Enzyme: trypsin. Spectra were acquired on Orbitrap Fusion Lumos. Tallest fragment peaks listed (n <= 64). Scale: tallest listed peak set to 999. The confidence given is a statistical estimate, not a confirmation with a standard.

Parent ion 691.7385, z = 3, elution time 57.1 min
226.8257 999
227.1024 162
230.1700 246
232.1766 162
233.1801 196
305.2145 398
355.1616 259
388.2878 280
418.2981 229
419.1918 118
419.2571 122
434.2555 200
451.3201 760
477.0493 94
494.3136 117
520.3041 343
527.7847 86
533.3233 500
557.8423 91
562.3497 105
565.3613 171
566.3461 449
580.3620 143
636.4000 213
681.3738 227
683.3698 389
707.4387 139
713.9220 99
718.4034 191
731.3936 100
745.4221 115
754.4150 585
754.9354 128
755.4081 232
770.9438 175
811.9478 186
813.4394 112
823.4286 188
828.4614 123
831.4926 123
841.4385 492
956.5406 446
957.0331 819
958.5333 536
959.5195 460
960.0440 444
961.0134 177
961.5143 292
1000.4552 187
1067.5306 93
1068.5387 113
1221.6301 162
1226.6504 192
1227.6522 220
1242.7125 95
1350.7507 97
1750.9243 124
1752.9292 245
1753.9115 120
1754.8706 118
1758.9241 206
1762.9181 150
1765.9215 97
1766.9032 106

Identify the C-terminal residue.
K (lysine).

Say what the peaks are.
451.3201	y1 +K[TMTpro]
566.3461	y2 +D
681.3738	y3 +N[Deamidated]
1242.7125	y5 +EK[TMTpro]
713.9220	y7(2+) +AL
770.9438	y8(2+) +N
828.4614	y9(2+) +D
418.2981	b1 +[TMTpro]-I
533.3233	b2 +D
718.4034	b4 +NA
831.4926	b5 +L
811.9478	b9(2+)
745.4221	b8-H2O(2+)
305.2145	whole tag

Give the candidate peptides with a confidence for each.
[TMTpro]-IDNALEK[TMTpro]N[Deamidated]DK[TMTpro] (confidence 0.98)

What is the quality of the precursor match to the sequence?
With a calculated m/z of 691.7384, the error comes to +0.1 ppm.

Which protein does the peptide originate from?
Small ribosomal subunit protein uS19 (rpsS, Q6MJ18), residues 19 to 28.

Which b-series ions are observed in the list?
b1, b2, b4, b5 and b9.

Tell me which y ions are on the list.
y1, y2, y3, y5, y7, y8 and y9.